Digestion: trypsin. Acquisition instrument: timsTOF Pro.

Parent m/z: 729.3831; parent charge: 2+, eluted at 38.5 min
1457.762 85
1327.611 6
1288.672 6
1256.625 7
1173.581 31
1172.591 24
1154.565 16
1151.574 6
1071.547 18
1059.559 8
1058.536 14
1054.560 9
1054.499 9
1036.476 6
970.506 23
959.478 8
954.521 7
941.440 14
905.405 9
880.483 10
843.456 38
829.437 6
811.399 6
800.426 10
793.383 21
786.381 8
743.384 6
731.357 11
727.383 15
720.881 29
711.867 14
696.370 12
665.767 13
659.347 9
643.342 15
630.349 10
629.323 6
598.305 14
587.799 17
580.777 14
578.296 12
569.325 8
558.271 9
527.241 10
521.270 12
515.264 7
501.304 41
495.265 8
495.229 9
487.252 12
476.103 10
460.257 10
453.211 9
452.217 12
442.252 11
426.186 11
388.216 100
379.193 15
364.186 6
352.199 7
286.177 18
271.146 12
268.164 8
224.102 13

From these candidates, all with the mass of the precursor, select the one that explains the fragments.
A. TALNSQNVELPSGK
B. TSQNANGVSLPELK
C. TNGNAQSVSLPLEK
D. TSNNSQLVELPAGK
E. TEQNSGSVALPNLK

Option A, TALNSQNVELPSGK.

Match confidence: 0.99
Fragment assignments: 268.164 [b3-H2O] | 286.177 [b3] | 388.216 [y4] | 487.252 [b5] | 501.304 [y5] | 521.270 [y10-NH3++] | 630.349 [y6] | 643.342 [y12++] | 811.399 [b8-NH3] | 843.456 [y8] | 1172.591 [y11] | 1457.762 [prec]